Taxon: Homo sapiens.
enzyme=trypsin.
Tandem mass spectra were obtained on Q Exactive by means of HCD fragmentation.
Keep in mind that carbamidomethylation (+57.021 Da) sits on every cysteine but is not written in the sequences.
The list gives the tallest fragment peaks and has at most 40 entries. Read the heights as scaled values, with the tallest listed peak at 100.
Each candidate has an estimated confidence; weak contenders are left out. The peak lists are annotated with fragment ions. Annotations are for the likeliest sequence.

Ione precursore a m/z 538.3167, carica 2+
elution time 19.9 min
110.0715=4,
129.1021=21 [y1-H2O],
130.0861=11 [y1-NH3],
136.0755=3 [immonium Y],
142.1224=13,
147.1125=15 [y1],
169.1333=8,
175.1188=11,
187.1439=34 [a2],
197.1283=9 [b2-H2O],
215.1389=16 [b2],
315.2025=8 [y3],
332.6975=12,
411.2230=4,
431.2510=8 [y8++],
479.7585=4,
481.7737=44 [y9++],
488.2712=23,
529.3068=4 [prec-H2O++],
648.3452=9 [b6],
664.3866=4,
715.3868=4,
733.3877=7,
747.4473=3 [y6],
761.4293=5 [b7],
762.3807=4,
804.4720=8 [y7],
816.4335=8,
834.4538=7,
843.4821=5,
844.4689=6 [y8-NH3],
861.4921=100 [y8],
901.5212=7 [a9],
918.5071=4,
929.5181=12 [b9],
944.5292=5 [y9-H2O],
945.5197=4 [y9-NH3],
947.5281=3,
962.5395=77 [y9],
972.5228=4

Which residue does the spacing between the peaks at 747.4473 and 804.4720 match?
With a residue mass of 57.0215, glycine (G) matches the gap of 57.0247.

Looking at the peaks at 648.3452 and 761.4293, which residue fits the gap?
gap=113.0841; residue=leucine or isoleucine (L/I); residue mass=113.0841

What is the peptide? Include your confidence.
* ITGGYRLPAK (0.99)

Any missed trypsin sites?
Missed cleavage count: 1; located after R6.

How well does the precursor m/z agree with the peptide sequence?
The calculated m/z comes out at 538.3166, for an error of +0.2 ppm.

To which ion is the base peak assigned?
m/z 861.4921 is y8: the last 8 residues (GGYRLPAK), charge 1+.

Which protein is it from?
ADP-ribose glycohydrolase MACROD1 (MACROD1, Q9BQ69), residues 212 to 221.